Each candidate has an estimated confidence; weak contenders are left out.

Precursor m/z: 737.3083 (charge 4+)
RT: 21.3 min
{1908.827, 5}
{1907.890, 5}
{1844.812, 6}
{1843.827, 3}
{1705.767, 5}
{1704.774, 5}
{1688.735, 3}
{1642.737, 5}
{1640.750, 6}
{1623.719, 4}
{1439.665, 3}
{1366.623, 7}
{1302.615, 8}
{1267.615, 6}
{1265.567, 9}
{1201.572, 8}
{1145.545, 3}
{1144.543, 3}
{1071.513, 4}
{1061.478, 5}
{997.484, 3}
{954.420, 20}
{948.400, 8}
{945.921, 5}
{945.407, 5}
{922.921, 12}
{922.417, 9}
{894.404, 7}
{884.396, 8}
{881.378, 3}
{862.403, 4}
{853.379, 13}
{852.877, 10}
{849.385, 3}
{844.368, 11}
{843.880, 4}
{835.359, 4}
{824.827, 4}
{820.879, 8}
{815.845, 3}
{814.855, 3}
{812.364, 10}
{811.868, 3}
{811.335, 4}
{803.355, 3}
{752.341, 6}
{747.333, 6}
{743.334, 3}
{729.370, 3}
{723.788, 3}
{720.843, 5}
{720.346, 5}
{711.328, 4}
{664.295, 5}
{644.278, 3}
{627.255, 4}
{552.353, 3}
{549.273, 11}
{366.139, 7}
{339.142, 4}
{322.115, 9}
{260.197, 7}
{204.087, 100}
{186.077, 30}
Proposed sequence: SNHTGFLHM[+15.9949]DC[+57.0215]EIK, glycosylated (about 1241 Da of glycan, composition uncertain)
P(correct): 90%
Could also be: none found
Precursor neutral mass: 2945.204 Da
Peak assignments:
{1908.827, 5} ?
{1907.890, 5} ?
{1844.812, 6} ?
{1843.827, 3} ?
{1705.767, 5} Y0+ isotope
{1704.774, 5} Y0+
{1688.735, 3} ?
{1642.737, 5} ?
{1640.750, 6} ?
{1623.719, 4} ?
{1439.665, 3} ?
{1366.623, 7} y11+
{1302.615, 8} y11-CH4SO+
{1267.615, 6} ?
{1265.567, 9} y10+
{1201.572, 8} y10-CH4SO+
{1145.545, 3} y9-CH4SO+ isotope
{1144.543, 3} y9-CH4SO+
{1071.513, 4} ?
{1061.478, 5} y8+
{997.484, 3} y8-CH4SO+
{954.420, 20} Y1++
{948.400, 8} y7+
{945.921, 5} ?
{945.407, 5} ?
{922.921, 12} ?
{922.417, 9} ?
{894.404, 7} ?
{884.396, 8} y7-CH4SO+
{881.378, 3} ?
{862.403, 4} ?
{853.379, 13} Y0++ isotope
{852.877, 10} Y0++
{849.385, 3} ?
{844.368, 11} ?
{843.880, 4} ?
{835.359, 4} ?
{824.827, 4} ?
{820.879, 8} ?
{815.845, 3} ?
{814.855, 3} ?
{812.364, 10} ?
{811.868, 3} ?
{811.335, 4} y6+
{803.355, 3} ?
{752.341, 6} y12++
{747.333, 6} y6-CH4SO+
{743.334, 3} y12-H2O++
{729.370, 3} ?
{723.788, 3} ?
{720.843, 5} y12-CH4SO++ isotope
{720.346, 5} y12-CH4SO++
{711.328, 4} ?
{664.295, 5} y5+
{644.278, 3} b6+
{627.255, 4} b6-NH3+
{552.353, 3} ?
{549.273, 11} y4+
{366.139, 7} HexHexNAc
{339.142, 4} b3+
{322.115, 9} b3-NH3+
{260.197, 7} y2+
{204.087, 100} HexNAc
{186.077, 30} HexNAc-H2O

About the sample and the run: Sample source (organism): Homo sapiens. The study asks which proteins bind the ADAM17 cofactor iRhom2 when oncogenic KRAS signalling is active. HA-tagged iRhom2, or empty vector as a bait control, was pulled down with anti-HA beads from HEK293T cells co-expressing GFP or KRAS G12V, in three independent experiments. Conditions of this sample: material: cells (anti-HA immunoprecipitate); genotype: HA-iRhom2 wild type; treatment: KRAS G12V expression; medium: DMEM high glucose with 10% FBS; extract: anti-HA pull-down, on-bead tryptic digest. The sample was digested using trypsin. Instrument = Q Exactive; fragmentation = HCD.